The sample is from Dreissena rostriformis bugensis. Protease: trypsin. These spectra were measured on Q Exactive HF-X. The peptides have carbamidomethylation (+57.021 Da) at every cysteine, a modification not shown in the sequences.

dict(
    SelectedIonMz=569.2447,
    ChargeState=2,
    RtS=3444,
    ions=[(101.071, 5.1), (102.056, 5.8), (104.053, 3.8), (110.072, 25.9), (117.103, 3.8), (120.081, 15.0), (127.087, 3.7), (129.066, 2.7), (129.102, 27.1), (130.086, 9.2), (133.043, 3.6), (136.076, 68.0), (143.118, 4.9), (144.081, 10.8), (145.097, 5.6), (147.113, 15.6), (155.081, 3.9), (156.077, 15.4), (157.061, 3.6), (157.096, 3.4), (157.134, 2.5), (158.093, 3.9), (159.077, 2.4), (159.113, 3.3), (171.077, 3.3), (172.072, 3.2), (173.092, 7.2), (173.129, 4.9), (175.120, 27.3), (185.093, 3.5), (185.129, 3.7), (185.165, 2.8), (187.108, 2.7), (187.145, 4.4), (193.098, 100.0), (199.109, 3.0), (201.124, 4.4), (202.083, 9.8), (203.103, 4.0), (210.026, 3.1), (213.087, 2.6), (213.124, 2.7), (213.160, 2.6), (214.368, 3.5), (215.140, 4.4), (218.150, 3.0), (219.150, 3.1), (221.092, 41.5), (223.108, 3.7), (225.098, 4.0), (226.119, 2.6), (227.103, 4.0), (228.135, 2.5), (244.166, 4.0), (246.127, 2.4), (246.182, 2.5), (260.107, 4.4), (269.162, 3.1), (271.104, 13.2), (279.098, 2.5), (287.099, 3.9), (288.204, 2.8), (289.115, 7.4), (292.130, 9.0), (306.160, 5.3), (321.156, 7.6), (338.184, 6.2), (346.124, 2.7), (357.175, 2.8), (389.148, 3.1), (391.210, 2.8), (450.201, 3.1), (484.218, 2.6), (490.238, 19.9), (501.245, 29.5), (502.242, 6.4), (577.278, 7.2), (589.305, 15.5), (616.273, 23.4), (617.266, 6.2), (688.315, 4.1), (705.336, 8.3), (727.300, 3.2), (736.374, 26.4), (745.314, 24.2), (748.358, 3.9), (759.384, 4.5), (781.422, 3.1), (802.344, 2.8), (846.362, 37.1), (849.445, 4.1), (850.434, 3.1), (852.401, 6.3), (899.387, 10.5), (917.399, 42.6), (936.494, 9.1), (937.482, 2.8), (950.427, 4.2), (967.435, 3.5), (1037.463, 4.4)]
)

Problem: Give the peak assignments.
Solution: [(175.120, "y1"), (338.184, "y2"), (501.245, "y3"), (616.273, "y4"), (745.314, "y5"), (846.362, "y6"), (917.399, "y7"), (221.092, "b2"), (292.130, "b3"), (158.093, "y1-NH3"), (321.156, "y2-NH3"), (484.218, "y3-NH3"), (727.300, "y5-H2O"), (899.387, "y7-H2O"), (450.201, "y7-H2O^2+"), (193.098, "a2"), (145.097, "AT-CO internal"), (155.081, "AT-H2O internal"), (173.092, "AT internal"), (279.098, "DY internal"), (346.124, "TED internal"), (102.056, "immonium E"), (136.076, "immonium Y")]

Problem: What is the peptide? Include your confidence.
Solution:
- GYATEDYYR | secure
Apparently also in the isolation window: SNSLFVGGNSR (2+, m/z 569.29): b2 202.083, b3 289.115, y5 490.238, y6 589.305, y7 736.374, y9 936.494